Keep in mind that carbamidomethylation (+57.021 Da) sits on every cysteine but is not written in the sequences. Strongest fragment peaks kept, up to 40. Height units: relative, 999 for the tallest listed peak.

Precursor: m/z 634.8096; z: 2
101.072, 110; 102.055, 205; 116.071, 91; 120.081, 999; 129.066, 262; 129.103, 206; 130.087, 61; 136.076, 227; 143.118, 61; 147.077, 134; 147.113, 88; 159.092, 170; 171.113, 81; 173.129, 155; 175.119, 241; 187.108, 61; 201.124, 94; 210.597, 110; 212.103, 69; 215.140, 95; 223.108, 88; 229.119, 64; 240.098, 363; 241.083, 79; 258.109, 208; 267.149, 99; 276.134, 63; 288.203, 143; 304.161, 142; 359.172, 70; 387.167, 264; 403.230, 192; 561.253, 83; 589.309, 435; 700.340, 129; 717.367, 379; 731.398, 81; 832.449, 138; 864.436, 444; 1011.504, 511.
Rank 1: EQFFQWVER
Probability correct: 99%
Mods: none; Chemical formula: C60H81N15O16; Monoisotopic mass: 1267.5986 Da; Intensity explained: 68%; Bonds covered: 7 of 8; Protein: Dynein heavy chain, cytoplasmic (LOC116299720, A0A6P8I8B9); Measured neutral mass: 1267.605 Da
Marked peaks: 101.07 Q immonium, 102.06 a1, 120.08 F immonium, 159.09 W immonium, 175.12 y1, 201.12 VE-28 internal, 229.12 VE internal, 240.10 b2-18, 241.08 b2-17, 258.11 b2, 276.13 QF internal, 304.16 y2, 387.17 b3-18, 403.23 y3, 589.31 y4, 700.34 y5-17, 717.37 y5, 864.44 y6, 1011.50 y7

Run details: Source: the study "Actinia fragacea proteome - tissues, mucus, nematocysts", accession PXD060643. The biological material was derived from Actinia fragacea. Sample details: extract: SDT buffer protein extract, trypsin digest. Protease: trypsin. How were the spectra acquired? On Q Exactive HF, using HCD.